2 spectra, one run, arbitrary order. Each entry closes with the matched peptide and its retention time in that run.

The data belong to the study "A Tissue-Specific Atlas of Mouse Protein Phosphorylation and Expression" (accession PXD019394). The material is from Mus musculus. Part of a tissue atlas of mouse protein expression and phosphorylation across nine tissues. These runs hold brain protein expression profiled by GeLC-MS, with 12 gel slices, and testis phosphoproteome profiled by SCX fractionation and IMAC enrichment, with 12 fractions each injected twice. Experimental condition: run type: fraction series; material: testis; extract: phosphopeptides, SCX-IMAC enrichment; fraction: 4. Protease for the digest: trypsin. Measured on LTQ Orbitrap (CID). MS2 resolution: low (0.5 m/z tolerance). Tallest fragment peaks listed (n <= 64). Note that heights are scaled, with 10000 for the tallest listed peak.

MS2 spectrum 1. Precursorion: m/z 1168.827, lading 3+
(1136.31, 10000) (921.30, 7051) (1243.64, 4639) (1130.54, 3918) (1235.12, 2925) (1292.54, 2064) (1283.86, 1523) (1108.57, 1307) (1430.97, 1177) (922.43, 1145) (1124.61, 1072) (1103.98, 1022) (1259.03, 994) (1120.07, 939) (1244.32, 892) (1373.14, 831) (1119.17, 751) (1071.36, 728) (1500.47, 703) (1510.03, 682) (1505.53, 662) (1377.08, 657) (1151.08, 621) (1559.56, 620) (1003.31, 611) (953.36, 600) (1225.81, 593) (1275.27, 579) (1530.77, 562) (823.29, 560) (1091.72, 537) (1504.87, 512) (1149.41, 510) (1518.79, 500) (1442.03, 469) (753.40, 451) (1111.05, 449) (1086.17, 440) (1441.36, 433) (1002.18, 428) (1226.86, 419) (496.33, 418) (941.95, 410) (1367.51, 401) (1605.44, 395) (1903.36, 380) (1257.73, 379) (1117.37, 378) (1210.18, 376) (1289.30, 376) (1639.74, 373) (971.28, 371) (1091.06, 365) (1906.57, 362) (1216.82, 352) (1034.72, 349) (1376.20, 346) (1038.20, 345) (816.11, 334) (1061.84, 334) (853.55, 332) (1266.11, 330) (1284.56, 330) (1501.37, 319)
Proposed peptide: VSEEAESQQWDTSKGDQVS[+79.9663]QNGLPAEQGS[+79.9663]PR
Confidence: fairly high
Labelled peaks: 496.33 = y4+ | 753.40 = y6+ | 921.30 = y8+ | 922.43 = y8+ 13C | 953.36 = b17++ | 1108.57 = y20++ | 1136.31 = parent-H3PO4+++ | 1210.18 = y22-H3PO4++ | 1243.64 = b23-H3PO4++ | 1259.03 = y22++ | 1283.86 = b23-H2O++ | 1292.54 = b23++ or b24-H3PO4++ | 1430.97 = y25++ | 1441.36 = b26++ | 1500.47 = y13+ | 1501.37 = y13+ 13C | 1530.77 = y27++
RT (min): 37.6

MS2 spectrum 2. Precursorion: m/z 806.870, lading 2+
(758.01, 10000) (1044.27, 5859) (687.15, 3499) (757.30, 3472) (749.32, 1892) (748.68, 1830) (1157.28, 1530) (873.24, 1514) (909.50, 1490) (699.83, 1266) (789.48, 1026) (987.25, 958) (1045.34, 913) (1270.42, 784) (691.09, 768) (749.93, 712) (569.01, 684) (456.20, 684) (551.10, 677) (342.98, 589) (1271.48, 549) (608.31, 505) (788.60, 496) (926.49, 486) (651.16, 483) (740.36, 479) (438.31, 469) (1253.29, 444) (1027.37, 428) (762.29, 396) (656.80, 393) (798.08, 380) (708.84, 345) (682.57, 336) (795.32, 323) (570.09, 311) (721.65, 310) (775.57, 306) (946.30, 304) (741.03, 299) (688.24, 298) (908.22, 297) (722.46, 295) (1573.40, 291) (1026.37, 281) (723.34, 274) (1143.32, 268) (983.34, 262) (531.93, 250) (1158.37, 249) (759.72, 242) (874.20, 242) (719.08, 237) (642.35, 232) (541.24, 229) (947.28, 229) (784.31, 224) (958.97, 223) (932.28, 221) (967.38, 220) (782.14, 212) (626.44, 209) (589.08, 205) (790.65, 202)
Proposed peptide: TIQIIGNWGC[+57.0215]QS[+79.9663]R
Confidence: high
Labelled peaks: 342.98 = b3+ | 438.31 = b4-H2O+ | 456.20 = b4+ | 541.24 = a5+ | 589.08 = y5-H3PO4+ | 608.31 = b6-H2O+ | 626.44 = b6+ | 687.15 = y5+ | 688.24 = y5+ 13C | 699.83 = y11++ | 740.36 = b7+ | 758.01 = parent-H3PO4++ | 873.24 = y6+ | 874.20 = y6+ 13C | 909.50 = b8-NH3+ | 926.49 = b8+ | 946.30 = y8-H3PO4+ | 947.28 = y8-H3PO4+ 13C | 983.34 = b9+ | 987.25 = y7+ | 1044.27 = y8+ | 1045.34 = y8+ 13C | 1143.32 = b10+ | 1157.28 = y9+ | 1158.37 = y9+ 13C | 1270.42 = y10+ | 1271.48 = b11+
RT (min): 49.6